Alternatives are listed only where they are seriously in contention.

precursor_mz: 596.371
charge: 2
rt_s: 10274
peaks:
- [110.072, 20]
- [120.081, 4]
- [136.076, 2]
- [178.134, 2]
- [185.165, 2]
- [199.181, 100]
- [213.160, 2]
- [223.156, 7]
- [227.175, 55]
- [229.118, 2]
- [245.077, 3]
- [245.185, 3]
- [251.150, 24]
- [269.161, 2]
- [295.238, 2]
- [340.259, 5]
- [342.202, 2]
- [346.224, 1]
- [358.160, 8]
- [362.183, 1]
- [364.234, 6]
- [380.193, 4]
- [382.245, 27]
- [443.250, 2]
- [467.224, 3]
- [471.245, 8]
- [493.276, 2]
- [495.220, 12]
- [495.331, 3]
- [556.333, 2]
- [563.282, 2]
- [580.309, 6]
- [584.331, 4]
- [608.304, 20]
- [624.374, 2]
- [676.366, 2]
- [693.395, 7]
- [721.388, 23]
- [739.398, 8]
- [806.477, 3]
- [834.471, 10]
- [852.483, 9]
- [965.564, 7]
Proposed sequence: LIILDEIHLL (secure)
Mods: none | Molecular formula: C57H98N12O15 | Matched intensity: 84% | Cleavages seen: 7 of 9
Peak labels: 245.19 is y2 | 382.25 is y3 | 495.33 is y4 | 624.37 is y5 | 739.40 is y6 | 852.48 is y7 | 965.56 is y8 | 227.18 is b2 | 340.26 is b3 | 364.23 is y3-H2O | 721.39 is y6-H2O | 834.47 is y7-H2O | 199.18 is a2 | 223.16 is int IH-CO | 229.12 is int LD | 245.08 is int DE | 251.15 is int IH | 342.20 is int ILD | 358.16 is int LDE | 362.18 is int EIH-H2O | 380.19 is int EIH | 471.25 is int ILDE | 493.28 is int EIHL | 495.22 is int DEIH | 110.07 is Imm-H

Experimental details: This one is from Homo sapiens. Sample details: material: brain microvessels; extract: tryptic peptides (FASP). Proteins were digested with trypsin. Tandem mass spectra were obtained on Q Exactive HF by means of HCD fragmentation.